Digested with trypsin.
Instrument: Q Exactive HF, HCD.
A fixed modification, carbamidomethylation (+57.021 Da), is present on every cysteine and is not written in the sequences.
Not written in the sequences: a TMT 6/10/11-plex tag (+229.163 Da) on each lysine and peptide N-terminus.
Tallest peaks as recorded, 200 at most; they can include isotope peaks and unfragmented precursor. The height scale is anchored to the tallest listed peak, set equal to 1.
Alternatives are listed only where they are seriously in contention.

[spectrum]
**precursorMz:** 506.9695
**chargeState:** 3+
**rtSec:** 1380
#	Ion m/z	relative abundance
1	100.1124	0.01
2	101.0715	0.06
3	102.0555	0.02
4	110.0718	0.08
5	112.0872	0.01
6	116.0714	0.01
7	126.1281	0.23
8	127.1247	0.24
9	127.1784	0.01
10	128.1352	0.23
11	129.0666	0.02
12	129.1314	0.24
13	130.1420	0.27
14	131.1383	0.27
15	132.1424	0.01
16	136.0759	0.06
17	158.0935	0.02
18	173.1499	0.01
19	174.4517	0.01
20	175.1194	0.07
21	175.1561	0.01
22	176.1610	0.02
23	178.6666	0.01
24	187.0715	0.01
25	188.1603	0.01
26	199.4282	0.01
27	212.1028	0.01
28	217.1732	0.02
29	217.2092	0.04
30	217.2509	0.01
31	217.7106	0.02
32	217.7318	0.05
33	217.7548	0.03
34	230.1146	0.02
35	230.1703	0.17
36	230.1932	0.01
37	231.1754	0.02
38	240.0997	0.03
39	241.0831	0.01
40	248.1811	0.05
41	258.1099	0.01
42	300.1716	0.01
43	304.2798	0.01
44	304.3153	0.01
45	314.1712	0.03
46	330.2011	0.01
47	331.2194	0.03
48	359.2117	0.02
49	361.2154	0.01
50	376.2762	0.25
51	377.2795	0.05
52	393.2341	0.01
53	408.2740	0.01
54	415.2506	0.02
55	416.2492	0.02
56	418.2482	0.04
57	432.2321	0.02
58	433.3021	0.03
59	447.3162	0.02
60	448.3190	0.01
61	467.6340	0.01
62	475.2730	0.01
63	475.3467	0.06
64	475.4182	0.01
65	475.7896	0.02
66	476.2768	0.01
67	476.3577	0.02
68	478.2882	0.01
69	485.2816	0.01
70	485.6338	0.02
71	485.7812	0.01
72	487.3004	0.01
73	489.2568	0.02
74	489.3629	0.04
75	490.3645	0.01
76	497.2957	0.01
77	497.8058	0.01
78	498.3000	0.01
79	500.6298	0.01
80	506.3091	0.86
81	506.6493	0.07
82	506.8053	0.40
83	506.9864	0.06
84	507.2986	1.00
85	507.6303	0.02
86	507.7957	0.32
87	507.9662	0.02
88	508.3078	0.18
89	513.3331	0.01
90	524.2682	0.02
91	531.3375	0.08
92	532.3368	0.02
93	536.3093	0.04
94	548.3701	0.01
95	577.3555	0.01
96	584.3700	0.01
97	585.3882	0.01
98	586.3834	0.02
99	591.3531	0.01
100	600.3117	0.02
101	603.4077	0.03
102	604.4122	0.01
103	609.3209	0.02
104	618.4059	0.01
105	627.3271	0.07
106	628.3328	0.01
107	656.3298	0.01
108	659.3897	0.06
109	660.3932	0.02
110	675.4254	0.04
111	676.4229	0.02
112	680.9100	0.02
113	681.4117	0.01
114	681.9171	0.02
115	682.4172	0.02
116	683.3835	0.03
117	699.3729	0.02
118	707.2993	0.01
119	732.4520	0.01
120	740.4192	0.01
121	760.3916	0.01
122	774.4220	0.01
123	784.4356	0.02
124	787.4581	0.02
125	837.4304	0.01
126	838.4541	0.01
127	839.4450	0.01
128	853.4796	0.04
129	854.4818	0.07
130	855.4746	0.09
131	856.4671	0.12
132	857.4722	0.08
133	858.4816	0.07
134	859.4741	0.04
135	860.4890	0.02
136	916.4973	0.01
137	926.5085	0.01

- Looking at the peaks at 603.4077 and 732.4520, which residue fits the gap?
  The gap comes to 129.0443. The residue that fits is glutamate (E), residue mass 129.0426.

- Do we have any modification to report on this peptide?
  No modifications to list.

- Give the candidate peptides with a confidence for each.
  - TSLQQEQVK | near certain, 99%

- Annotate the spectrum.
  131.1383 reporter ion
130.1420 reporter ion
376.2762 y1
127.1247 reporter ion
129.1314 reporter ion
128.1352 reporter ion
126.1281 reporter ion
230.1703 cleaved tag
531.3375 b3
101.0715 Imm-Q
475.3467 y2
659.3897 b4
377.2795 y1 isotope
418.2482 b2
603.4077 y3
331.2194 b1
231.1754 cleaved tag isotope
102.0555 Imm-E
787.4581 b5
860.4890 y5
586.3834 y3-17
532.3368 b3 isotope
660.3932 b4 isotope
513.3331 b3-18
132.1424 reporter ion isotope
604.4122 y3 isotope
485.7812 y6-18^2+
732.4520 y4
916.4973 b6

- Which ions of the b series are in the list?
  b1, b2, b3, b4, b5 and b6.

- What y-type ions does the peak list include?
  y1, y2, y3, y4 and y5.

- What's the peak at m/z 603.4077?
  The peak at m/z 603.4077 is assigned to y3, which represents the last 3 residues (QVK), charge 1+.

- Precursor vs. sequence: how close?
  +3.1 ppm, based on a calculated m/z of 506.9679.